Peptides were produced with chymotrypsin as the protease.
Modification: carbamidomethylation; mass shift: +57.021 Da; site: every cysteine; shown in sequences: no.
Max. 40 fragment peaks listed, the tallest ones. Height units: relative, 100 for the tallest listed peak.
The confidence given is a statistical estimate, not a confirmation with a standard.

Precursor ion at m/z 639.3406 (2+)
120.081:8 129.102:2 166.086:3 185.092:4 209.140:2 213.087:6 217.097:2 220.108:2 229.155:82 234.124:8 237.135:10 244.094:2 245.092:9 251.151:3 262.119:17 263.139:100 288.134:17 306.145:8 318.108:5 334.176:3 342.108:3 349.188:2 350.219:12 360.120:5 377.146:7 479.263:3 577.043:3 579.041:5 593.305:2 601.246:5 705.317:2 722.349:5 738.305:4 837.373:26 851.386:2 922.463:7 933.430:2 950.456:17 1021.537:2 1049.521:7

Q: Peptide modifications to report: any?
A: No.

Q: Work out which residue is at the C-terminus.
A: The residue is leucine or isoleucine (L/I).

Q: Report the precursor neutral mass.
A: 1276.667 Da [(m/z − 1.00728) × 2].

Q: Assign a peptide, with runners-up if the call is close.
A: VHIENEDIVPL - confident, 99%

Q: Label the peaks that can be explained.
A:
a2: 209.140
y2: 229.155
b2: 237.135
internal EN: 244.094
internal HI: 251.151
b3: 350.219
b4: 479.263
b5: 593.305
b6-17: 705.317
b6: 722.349
b7: 837.373
a8: 922.463
b8-17: 933.430
b8: 950.456
a9: 1021.537
b9: 1049.521